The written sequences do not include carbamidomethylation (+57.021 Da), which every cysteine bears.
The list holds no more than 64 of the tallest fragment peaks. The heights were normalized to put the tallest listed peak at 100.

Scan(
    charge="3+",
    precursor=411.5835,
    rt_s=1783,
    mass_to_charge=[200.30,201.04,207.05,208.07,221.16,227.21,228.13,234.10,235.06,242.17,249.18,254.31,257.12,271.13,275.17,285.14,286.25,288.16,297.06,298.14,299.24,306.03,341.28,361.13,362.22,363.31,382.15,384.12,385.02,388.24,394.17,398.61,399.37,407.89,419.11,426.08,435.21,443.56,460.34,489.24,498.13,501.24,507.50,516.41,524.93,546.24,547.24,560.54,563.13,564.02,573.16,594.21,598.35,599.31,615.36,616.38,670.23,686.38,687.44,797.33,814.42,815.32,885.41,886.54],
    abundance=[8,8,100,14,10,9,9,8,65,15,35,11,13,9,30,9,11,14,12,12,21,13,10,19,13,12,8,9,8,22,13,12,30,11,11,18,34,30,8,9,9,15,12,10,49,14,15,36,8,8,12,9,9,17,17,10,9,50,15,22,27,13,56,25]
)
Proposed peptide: IAYAQANLLKK, very strong, 99%
Chemical formula: C57H97N15O15
Calculated mass: 1231.7289 Da
Precursor error: -0.2 ppm
Matched intensity: 34%
Bond coverage: 9 of 10
Neutral mass: 1231.729 Da
Order not shown by the fragments: none
Assignments:
y2-H2O	257.12
y2	275.17
y3	388.24
y7²⁺	407.89
b4	419.11
y4	501.24
y9²⁺	524.93
b5	547.24
y10²⁺	560.54
y5	615.36
y6	686.38
y6+i	687.44
y7	814.42
y7+i	815.32
y8	885.41
y8+i	886.54

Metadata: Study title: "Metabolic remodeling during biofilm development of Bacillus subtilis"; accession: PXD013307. Taxonomy: Bacillus subtilis subsp. subtilis NCIB 3610 = ATCC 6051 = DSM 10. Sample details: strain: NCIB 3610; material: pellicle biofilm cells; time: 32 h. Proteins were proteolysed with trypsin. Fragmentation by HCD. Fragment masses are of low resolution, good to about 0.5 m/z.